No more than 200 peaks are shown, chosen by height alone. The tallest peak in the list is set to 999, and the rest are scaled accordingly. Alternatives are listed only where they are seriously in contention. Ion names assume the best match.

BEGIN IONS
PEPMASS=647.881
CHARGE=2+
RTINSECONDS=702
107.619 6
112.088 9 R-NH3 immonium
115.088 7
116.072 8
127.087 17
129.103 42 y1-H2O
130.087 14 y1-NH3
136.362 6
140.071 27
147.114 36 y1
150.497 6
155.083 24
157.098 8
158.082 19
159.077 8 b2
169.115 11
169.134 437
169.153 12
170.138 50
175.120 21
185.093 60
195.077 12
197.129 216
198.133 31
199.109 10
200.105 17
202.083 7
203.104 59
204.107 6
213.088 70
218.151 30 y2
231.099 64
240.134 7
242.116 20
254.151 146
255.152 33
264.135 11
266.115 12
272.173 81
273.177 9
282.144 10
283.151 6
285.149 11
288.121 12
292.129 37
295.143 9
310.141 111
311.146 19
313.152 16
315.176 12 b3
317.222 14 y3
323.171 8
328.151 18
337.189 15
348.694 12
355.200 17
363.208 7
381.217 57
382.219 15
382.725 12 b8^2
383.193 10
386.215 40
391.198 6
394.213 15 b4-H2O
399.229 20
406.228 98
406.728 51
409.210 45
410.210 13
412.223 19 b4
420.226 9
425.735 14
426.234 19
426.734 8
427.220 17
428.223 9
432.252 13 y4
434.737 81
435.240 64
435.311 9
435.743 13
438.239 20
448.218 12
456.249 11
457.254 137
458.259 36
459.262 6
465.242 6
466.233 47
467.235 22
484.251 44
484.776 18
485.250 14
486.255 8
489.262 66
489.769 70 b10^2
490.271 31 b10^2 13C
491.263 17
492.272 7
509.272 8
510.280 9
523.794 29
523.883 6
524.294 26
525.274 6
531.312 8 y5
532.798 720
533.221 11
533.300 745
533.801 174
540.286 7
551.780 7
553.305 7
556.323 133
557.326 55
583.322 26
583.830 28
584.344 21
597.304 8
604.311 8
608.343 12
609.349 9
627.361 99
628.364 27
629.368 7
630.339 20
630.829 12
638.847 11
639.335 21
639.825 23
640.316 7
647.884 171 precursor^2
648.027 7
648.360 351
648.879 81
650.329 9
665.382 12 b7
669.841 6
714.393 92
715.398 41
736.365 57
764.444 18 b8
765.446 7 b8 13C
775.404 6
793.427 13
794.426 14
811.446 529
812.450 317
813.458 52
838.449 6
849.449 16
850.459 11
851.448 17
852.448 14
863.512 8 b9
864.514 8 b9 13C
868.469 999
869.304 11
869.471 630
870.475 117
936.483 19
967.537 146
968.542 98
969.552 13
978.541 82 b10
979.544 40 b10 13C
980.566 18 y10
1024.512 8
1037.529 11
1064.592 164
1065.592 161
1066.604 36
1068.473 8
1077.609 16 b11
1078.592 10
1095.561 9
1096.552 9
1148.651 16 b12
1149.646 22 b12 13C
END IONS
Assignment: TGRPGPVVVDVAK
Assignment confidence: 0.90
Elemental formula: C57H99N17O17
Calculated monoisotopic mass: 1293.7405 Da
Matched intensity: 7%
Bonds covered: 9 of 12
From protein: Acetolactate synthase (DEACI_2360, A0A8S0VX83)
Residues: 149-161
Organism: Acididesulfobacillus acetoxydans
Precursor neutral mass: 1293.747 Da
Likely also present: ETPVGPSAVANPR/2 at m/z 647.84, with 175.120 y1, 231.099 b2, 272.173 y2, 328.151 b3, 386.215 y3, 427.220 b4, 457.254 y4, 556.323 y5, 627.361 y6, 714.393 y7, 811.446 y8, 868.469 y9, 967.537 y10, 1064.592 y11

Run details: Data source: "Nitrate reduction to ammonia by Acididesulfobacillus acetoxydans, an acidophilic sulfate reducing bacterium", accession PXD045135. The sample derives from Acididesulfobacillus acetoxydans. Sample details: strain: DSM 29876; material: cells; medium: anoxic basal medium with glycerol and yeast extract; time: mid-exponential phase; treatment: nitrate as electron acceptor (20 mM nitrate). Protease used: trypsin. Fragmentation by HCD; spectra measured on Orbitrap Exploris 480.